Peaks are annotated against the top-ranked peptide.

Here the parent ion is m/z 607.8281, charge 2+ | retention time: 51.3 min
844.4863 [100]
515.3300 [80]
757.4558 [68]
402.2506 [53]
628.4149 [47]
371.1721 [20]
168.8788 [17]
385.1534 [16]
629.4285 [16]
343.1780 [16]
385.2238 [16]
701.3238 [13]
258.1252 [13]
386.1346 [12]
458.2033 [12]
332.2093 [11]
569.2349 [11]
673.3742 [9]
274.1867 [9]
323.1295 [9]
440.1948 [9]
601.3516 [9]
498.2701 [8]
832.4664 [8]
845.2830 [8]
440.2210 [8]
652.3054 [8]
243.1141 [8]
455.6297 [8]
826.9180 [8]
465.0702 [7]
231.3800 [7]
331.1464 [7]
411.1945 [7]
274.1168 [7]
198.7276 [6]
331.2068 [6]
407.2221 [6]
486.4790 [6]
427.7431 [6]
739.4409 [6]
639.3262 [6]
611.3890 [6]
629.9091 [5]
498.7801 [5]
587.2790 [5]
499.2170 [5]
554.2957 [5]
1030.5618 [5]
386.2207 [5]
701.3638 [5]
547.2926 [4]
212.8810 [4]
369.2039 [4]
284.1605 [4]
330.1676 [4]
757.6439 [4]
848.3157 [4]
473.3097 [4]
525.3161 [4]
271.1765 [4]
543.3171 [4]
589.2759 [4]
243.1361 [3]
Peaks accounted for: 274.1867: y2; 331.2068: y3; 402.2506: y4; 515.3300: y5; 628.4149: y6; 757.4558: y7; 844.4863: y8; 1030.5618: y9; 371.1721: b3; 458.2033: b4; 385.2238: y4-NH3; 611.3890: y6-NH3; 739.4409: y7-H2O; 440.1948: b4-H2O; 569.2349: b5-H2O; 343.1780: a3; 243.1361: internal-EL; 258.1252: internal-AW; 274.1168: internal-WS; 330.1676: internal-SEL
Proposed peptides:
#1 (+42.01)-AAWSELLAGVR (prob. 0.99)
Modified residues: acetylation on the N-terminus | Formula: C55H87N15O16 | Mass error: -3.2 ppm | Explained intensity: 61% | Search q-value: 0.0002 | Observed mass: 1213.642 Da | Stretches of unproven order: A1-A2, V10-R11

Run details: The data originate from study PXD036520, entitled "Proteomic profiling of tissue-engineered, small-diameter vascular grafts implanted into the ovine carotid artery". Taxon: Ovis aries. Protein digestion was performed with trypsin. The experiment used timsTOF Pro as its mass spectrometer.